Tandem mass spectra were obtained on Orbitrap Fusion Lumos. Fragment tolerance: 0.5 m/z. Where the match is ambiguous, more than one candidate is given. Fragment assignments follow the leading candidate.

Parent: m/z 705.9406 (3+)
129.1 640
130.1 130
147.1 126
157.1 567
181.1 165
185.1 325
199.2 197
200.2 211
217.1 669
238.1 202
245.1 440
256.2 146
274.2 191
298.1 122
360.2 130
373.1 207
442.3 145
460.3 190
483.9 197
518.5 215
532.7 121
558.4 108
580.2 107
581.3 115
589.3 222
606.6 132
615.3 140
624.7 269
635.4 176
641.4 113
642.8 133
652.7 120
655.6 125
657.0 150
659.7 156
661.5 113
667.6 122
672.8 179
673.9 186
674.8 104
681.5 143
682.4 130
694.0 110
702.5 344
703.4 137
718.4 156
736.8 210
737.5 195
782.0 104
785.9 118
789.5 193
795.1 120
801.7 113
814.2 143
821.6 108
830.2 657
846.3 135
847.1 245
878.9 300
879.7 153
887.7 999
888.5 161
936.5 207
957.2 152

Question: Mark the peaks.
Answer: 274.2 = y2 +VR | 460.3 = y4 +GE | 589.3 = y5 +E | 718.4 = y6 +E | 789.5 = y7 +A | 581.3 = y10^2+ +RSE | 673.9 = y12^2+ +GQ | 702.5 = y13^2+ +G | 785.9 = y14^2+ +S[Phospho] | 878.9 = y16^2+ +GE | 936.5 = y17^2+ +D | 245.1 = b2 +DE | 360.2 = b3 +D | 157.1 = y1-H2O | 256.2 = y2-H2O | 442.3 = y4-H2O | 736.8 = y14-H3PO4^2+ | 830.2 = y16-H3PO4^2+ | 887.7 = y17-H3PO4^2+ | 217.1 = a2 | 615.3 = b12-H3PO4^2+ or b6-H3PO4

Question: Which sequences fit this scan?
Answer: DEDGES[Phospho]GGQRSEAEEGEVR
Confidence in the match: 98%